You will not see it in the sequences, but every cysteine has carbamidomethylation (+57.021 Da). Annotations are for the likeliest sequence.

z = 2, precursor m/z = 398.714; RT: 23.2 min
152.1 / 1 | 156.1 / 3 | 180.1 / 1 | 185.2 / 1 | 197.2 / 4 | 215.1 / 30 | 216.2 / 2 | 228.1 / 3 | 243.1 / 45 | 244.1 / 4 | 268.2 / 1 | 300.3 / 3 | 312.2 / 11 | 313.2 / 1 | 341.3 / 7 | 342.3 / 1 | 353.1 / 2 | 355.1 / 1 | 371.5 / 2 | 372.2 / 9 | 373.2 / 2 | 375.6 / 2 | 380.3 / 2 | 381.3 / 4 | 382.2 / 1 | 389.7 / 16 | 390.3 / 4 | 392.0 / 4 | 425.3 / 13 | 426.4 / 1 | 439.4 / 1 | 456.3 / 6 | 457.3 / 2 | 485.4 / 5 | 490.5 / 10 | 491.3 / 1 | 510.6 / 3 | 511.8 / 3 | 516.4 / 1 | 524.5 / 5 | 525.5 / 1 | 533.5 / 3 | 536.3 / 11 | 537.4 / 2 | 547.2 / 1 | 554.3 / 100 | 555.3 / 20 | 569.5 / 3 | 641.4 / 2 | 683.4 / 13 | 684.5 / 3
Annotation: 156.1 [y1 +H]; 312.2 [y3 +GV]; 425.3 [y4 +L]; 554.3 [y5 +E]; 683.4 [y6 +E]; 243.1 [b2 +LE]; 372.2 [b3 +E]; 485.4 [b4 +L]; 641.4 [b6 +GV]; 536.3 [y5-H2O]; 215.1 [a2]; 389.7 [precursor-H2O++]; 373.2 [b3 M+1]; 426.4 [y4 M+1]; 537.4 [y5-H2O M+1]; 555.3 [y5 M+1]; 684.5 [y6 M+1]
First choice: LEELGVH, confident
PTMs: none | Elemental formula: C35H57N9O12 | Monoisotopic mass: 795.4127 Da | Backbone bonds with an ion: 5 of 6 | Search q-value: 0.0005 | Protein match: Thiazole synthase (thiG, O31618) | Location: 143-149 | Precursor neutral mass: 795.413 Da | Termini: one end was not made by the enzyme

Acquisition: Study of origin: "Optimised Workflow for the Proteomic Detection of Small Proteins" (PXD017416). Organism: Bacillus subtilis subsp. subtilis str. 168. The sample: strain: 168 trp+; material: cells (intracellular proteins); extract: Lys-C digest; method: LTQ Orbitrap Elite, CID. Spectra were acquired by CID fragmentation. The fragment scans are low resolution (about ±0.5 m/z).